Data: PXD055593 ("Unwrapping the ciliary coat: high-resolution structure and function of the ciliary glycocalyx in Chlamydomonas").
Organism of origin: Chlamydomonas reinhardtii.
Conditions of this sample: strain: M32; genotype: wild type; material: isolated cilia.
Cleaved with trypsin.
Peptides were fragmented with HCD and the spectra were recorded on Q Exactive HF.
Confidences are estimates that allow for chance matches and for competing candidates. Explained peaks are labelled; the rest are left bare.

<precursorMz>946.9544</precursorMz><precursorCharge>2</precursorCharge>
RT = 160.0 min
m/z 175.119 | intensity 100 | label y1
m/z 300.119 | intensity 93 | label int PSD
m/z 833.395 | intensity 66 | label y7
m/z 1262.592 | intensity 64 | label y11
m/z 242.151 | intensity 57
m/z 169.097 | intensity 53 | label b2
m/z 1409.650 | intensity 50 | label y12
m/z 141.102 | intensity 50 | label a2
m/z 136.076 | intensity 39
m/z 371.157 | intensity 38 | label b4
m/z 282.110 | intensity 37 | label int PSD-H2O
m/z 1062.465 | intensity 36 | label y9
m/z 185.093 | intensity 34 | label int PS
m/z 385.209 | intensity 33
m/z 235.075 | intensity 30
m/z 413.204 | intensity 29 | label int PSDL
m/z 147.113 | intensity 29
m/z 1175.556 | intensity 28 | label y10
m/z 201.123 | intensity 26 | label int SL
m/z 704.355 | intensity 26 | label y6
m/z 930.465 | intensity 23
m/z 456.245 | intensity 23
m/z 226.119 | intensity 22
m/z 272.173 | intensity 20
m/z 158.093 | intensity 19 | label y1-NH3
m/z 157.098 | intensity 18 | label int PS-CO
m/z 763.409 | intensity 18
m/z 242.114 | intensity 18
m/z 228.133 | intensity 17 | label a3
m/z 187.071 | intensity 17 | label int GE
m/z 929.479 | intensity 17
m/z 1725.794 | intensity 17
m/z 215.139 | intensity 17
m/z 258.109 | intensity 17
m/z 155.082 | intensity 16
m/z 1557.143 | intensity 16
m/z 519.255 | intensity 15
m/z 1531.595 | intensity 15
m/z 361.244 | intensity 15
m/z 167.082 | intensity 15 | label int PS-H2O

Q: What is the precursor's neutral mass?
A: Multiplying (m/z − 1.00728) by 2 gives a neutral mass of 1891.894 Da.

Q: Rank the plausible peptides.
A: APSDLFSLNDETGELER [confident, 99%]

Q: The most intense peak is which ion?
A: m/z 175.119: y1, the last residue (R), charge 1+.

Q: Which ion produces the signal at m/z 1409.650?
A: The peak at m/z 1409.650 is the ion y12, which here means the last 12 residues (FSLNDETGELER), charge 1+.

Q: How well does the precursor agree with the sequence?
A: The deviation from the calculated m/z of 946.9473 is +7.5 ppm.

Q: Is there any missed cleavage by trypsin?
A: Missed sites: 0.